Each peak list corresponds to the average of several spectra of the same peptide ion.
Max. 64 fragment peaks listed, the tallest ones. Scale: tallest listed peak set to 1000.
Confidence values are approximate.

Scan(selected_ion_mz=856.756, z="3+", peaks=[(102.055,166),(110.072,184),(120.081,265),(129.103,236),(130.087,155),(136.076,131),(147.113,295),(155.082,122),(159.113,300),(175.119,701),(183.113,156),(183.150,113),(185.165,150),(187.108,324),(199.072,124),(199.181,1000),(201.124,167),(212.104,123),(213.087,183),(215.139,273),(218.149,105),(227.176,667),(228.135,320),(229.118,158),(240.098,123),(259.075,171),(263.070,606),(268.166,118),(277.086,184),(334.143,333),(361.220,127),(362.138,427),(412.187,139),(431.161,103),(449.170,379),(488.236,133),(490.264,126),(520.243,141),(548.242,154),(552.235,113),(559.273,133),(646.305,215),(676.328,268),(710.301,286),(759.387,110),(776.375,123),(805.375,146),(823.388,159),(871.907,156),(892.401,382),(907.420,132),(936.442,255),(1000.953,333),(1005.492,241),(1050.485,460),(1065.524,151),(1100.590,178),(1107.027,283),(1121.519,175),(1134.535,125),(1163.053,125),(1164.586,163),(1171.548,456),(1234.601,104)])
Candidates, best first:
#1 LIELVEESGISELEISEGEESVR plus a sodium ion in place of a proton (+21.982 Da), site not determined [99%]
Protein match: Biotin carboxyl carrier protein of acetyl-CoA carboxylase (accB, P0ABD8)
Identified fragments: 102.055 -> immonium E, 159.113 -> int SV-CO, 175.119 -> y1, 183.113 -> int IS-H2O, 187.108 -> int SV, 199.181 -> a2, 201.124 -> int IS, 227.176 -> b2, 229.118 -> int VE, 361.220 -> y3, 490.264 -> y4, 676.328 -> y6, 805.375 -> y7, 871.907 -> y16^2+, 892.401 -> y8, 1000.953 -> y18^2+, 1005.492 -> y9, 1050.485 -> y19^2+, 1107.027 -> y20^2+, 1134.535 -> y10, 1171.548 -> y21^2+

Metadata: The sample was sourced from Escherichia coli. Spectra were acquired by HCD fragmentation.